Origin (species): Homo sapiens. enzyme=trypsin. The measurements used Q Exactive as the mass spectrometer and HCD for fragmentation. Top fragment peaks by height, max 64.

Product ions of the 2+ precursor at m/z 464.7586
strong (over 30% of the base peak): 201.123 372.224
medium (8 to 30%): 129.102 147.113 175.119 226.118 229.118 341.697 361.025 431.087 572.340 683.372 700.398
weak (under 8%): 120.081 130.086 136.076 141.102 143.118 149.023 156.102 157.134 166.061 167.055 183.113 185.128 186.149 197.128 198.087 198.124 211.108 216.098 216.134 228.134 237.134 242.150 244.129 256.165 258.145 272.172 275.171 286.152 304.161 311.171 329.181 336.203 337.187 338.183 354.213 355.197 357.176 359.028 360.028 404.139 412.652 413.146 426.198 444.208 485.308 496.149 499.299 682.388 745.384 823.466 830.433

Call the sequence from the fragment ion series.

The 2+ precursor at m/z 464.7586 corresponds to a neutral mass of 927.503 Da.

y ions in order from the C-terminus, measured from water plus a proton (19.018):
y1 147.113: +128.095 = K
y2 275.171: +128.058 = Q
y3 372.224: +97.053 = P
y4 485.308: +113.084 = L/I
y5 572.340: +87.032 = S
y6 700.398: +128.058 = Q
Interval from the last y ion to the full peptide (MH+): 228.11 = possibly D + L/I, or E + V, or M + P

For the b series, read from the N-terminus and start from a proton (1.007):
b2 229.118: +228.111 = possibly D + L/I, or E + V, or M + P
b3 357.176: +128.058 = Q
b4 444.208: +87.032 = S

Reading, N- to C-terminus: [gap 228.111]QSLPQK (unresolved stretches are given as masses). Any L could be I.

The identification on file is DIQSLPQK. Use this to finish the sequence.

- DI: calculated 228.111, observed 228.111
The whole peptide comes to 927.503 Da, against 927.503 measured.

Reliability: near certain
Explained peaks:
147.113,y1
275.171,y2
372.224,y3
485.308,y4
572.340,y5
700.398,y6
229.118,b2
357.176,b3
444.208,b4
129.102,y1-H2O
130.086,y1-NH3
258.145,y2-NH3
354.213,y3-H2O
355.197,y3-NH3
682.388,y6-H2O
683.372,y6-NH3
341.697,y6-H2O++
211.108,b2-H2O
426.198,b4-H2O
201.123,a2
329.181,a3
198.087,int QS-H2O
198.124,int PQ-CO
216.098,int QS
226.118,int PQ
242.150,int IQ